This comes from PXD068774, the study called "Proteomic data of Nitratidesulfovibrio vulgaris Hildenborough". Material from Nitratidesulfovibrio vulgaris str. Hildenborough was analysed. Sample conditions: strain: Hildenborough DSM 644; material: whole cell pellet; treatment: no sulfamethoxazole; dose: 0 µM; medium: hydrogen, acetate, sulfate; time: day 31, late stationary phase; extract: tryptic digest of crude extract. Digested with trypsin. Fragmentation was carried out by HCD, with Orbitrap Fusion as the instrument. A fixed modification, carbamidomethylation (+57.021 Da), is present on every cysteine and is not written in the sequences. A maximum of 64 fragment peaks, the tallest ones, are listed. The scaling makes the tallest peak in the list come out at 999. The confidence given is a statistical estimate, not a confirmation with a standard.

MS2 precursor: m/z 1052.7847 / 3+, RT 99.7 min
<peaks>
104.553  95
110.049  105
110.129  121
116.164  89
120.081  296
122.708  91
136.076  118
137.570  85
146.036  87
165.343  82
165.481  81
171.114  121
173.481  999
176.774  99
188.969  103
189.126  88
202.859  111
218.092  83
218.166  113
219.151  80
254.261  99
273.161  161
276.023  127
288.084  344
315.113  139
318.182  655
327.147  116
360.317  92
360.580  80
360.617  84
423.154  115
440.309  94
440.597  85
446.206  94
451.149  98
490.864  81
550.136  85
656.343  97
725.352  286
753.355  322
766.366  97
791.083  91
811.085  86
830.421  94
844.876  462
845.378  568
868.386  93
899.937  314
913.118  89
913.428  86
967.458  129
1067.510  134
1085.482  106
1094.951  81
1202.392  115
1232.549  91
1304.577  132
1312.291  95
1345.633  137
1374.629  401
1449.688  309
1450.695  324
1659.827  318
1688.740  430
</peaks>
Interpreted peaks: 120.081 = immonium F; 136.076 = immonium Y; 288.084 = b3+; 423.154 = a4+; 451.149 = b4+; 766.366 = y6+; 913.428 = y7+; 1085.482 = y9+; 1232.549 = y10+; 1345.633 = y11+
Candidate sequences:
1. DGDYVTSCTEACPNGAIIFGDFNNPEHR (90%)
Monoisotopic mass: 3155.3349 Da
Share of listed intensity explained: 13%
Organism: Nitratidesulfovibrio vulgaris
Order not shown by the fragments: D1-D3, V5-I17, G20-D21, N23-R28
Further peaks fit a co-eluting peptide: VAFVPGCPFYVDGTDTGFR [z=2] - 171.114 = b2+; 318.182 = b3+; 753.355 = y7+; 868.386 = y8+; 967.458 = y9+; 1688.740 = y15+